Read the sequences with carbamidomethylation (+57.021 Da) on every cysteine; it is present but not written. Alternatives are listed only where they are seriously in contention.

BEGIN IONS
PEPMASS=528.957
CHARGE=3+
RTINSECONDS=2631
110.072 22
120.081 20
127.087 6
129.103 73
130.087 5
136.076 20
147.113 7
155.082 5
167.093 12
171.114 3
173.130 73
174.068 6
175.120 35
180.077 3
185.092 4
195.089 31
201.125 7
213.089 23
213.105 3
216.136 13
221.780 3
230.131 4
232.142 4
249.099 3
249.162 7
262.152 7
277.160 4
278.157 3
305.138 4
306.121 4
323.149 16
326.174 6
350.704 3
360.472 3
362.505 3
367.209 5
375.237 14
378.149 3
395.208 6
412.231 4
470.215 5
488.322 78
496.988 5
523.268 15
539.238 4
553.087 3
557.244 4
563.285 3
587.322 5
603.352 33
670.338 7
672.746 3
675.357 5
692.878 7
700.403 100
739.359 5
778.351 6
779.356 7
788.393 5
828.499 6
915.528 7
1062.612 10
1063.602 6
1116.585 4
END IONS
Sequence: SLGHQFSKPDIISR - 99%
Formula: C70H113N21O21
Monoisotopic mass: 1583.8420 Da
Source protein: Zinc finger imprinted 2 (ZIM2, Q9NZV7)
Protein positions: 214-227
Organism: Homo sapiens
Order not fixed by the main ion series: S1-L2, G3-H4
Fragment annotation:
m/z 110.072: immonium H
m/z 120.081: immonium F
m/z 167.093: internal-GH-CO
m/z 171.114: internal-LG
m/z 173.130: a2
m/z 175.120: y1
m/z 185.092: internal-PD-CO
m/z 195.089: internal-GH
m/z 201.125: b2
m/z 213.089: internal-PD
m/z 216.136: internal-SK
m/z 262.152: y2
m/z 323.149: internal-GHQ
m/z 326.174: internal-PDI
m/z 350.704: y6²⁺
m/z 367.209: a4
m/z 375.237: y3
m/z 395.208: b4
m/z 470.215: internal-GHQF
m/z 488.322: y4
m/z 523.268: b5
m/z 587.322: y10-NH3²⁺
m/z 603.352: y5
m/z 670.338: b6
m/z 692.878: y12²⁺
m/z 700.403: y6
m/z 739.359: b7-H2O
m/z 828.499: y7
m/z 915.528: y8
m/z 1062.612: y9

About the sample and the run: The biological source of the sample is Homo sapiens. Fragmented by HCD.